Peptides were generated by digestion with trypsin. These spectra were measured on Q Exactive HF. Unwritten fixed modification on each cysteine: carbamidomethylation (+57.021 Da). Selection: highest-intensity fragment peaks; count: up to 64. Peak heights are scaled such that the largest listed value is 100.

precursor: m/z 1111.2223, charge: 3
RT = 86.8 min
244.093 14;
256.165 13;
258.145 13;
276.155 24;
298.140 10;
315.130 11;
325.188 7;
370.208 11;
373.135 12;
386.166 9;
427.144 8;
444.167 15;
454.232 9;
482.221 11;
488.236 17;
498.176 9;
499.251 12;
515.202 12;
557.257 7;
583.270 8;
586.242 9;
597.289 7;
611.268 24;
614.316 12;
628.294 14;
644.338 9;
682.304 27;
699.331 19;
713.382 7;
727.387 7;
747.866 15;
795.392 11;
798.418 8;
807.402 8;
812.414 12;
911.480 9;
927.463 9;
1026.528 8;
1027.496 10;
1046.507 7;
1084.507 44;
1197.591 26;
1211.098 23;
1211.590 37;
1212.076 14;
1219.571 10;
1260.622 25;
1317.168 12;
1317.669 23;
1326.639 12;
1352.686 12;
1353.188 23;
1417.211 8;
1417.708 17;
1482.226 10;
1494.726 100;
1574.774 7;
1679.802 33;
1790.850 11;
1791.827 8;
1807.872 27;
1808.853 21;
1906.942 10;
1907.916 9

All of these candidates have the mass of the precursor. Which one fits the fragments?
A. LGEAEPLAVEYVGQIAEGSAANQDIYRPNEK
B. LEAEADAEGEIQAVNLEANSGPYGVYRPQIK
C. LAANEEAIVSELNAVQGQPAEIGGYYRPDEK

C = LAANEEAIVSELNAVQGQPAEIGGYYRPDEK.

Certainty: secure, 99%
Marked peaks: 1494.726: y13 | 1084.507: y9 | 1211.590: y22(2+) 13C | 1679.802: y15 | 682.304: b7-NH3 | 1807.872: y16 | 1197.591: y10 | 1260.622: y23(2+) | 611.268: b6-NH3 | 276.155: y2 | 1353.188: y25(2+) 13C | 1317.669: y24(2+) 13C | 1211.098: y22(2+) | 699.331: b7 | 1417.708: y26(2+) 13C | 488.236: y4 | 747.866: y13(2+) | 244.093: int NE | 628.294: b6 | 258.145: y2-H2O | 256.165: b3 | 373.135: int NEE | 812.414: b8 | 1352.686: y25(2+) | 1326.639: y11 | 499.251: b5 | 1317.168: y24(2+) | 1790.850: y16-NH3 | 315.130: int ANE | 795.392: b8-NH3 | 482.221: b5-NH3 | 370.208: b4 | 298.140: int PAE | 1027.496: y8 | 1906.942: y17 | 386.166: int AANE | 644.338: y5 | 911.480: b9 | 807.402: y6 | 1417.211: y26(2+) | 1046.507: y19(2+)